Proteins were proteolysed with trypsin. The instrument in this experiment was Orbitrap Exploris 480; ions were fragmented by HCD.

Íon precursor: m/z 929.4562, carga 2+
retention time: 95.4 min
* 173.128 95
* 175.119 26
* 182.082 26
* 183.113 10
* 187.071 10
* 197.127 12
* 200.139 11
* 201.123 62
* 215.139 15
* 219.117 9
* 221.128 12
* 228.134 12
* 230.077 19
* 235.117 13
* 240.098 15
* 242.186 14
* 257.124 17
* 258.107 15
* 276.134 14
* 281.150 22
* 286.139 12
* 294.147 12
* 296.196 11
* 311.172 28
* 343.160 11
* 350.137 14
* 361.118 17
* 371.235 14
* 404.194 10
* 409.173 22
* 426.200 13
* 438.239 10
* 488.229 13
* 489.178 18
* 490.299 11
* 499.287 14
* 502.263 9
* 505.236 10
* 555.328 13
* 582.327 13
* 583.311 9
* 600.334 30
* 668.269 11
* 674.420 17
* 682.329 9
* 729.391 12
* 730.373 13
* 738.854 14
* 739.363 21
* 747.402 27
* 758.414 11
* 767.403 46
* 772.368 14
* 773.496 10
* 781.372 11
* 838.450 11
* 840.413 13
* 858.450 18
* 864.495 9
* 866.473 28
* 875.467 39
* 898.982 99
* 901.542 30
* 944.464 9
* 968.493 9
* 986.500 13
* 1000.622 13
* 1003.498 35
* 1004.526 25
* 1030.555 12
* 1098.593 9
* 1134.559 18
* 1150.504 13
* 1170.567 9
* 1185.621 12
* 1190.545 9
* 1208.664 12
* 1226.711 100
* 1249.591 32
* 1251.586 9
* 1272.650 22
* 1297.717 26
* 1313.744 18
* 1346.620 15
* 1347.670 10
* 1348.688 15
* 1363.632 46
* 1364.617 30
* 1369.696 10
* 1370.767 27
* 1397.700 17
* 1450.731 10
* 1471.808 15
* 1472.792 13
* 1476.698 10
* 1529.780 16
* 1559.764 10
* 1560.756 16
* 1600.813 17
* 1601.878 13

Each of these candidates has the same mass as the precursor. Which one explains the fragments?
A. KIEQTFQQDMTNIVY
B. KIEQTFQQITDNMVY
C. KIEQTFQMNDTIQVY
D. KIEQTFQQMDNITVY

It is D, KIEQTFQQMDNITVY.

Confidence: confident, 99%
Interpreted peaks: 182.082: y1 | 242.186: b2 | 281.150: y2 | 343.160: internal-DNI | 361.118: internal-MDN | 371.235: b3 | 404.194: internal-FQQ | 438.239: b7(2+) | 489.178: internal-QMDN | 499.287: b4 | 502.263: b8(2+) | 582.327: b5-18 | 583.311: b5-17 | 600.334: b5 | 682.329: b11(2+) | 729.391: b6-18 | 730.373: b6-17 | 738.854: b12(2+) | 739.363: b12(2+)+i | 747.402: b6 | 858.450: b7-17 | 875.467: b7 | 986.500: b8-17 | 1134.559: b9 | 1249.591: b10 | 1346.620: b11-17 | 1363.632: b11 | 1476.698: b12 | 1559.764: b13-18 | 1560.756: b13-17